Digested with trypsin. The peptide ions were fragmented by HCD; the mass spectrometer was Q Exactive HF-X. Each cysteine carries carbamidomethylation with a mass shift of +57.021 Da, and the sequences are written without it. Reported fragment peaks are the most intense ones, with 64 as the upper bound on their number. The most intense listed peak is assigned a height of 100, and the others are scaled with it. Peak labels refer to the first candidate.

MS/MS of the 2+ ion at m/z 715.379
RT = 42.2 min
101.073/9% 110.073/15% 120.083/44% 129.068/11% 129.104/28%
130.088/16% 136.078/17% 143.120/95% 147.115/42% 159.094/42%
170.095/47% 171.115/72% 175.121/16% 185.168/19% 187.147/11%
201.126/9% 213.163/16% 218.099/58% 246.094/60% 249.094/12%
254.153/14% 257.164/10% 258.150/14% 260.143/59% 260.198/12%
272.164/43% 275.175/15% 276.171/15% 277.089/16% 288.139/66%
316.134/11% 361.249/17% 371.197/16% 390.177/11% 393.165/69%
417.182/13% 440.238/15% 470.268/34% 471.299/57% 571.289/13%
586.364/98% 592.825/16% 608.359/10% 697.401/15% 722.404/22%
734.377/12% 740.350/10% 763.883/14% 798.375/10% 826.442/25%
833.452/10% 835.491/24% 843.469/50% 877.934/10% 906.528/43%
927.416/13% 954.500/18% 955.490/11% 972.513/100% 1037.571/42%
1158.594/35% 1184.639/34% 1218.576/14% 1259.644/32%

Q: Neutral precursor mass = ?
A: Take the m/z, subtract 1.00728, multiply what remains by 2, and you get 1428.743 Da.

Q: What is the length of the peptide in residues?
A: 12 residues long.

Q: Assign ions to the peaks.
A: 147.12 y1, 260.20 y2, 361.25 y3, 586.36 y5, 843.47 y7, 972.51 y8, 1158.59 y9, 1259.64 y10, 171.12 b2, 272.16 b3, 129.10 y1-H2O, 130.09 y1-NH3, 471.30 y4-H2O, 697.40 y6-H2O, 826.44 y7-NH3, 954.50 y8-H2O, 955.49 y8-NH3, 571.29 y9-NH3²⁺, 254.15 b3-H2O, 440.24 b4-H2O, 143.12 a2, 201.13 internal VT, 260.14 internal TW-CO, 288.14 internal TW, 316.13 internal WE, 417.18 internal TWE, 101.07 immonium Q, 159.09 immonium W

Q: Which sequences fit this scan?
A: AVTWEQEPQTLK (firm)
Probably mixed in: NMFMAINHPVQK [z=2] - 246.09 b2, 275.18 y2, 393.17 b3, 608.36 y5, 722.40 y6, 835.49 y7, 906.53 y8, 1037.57 y9, 1184.64 y10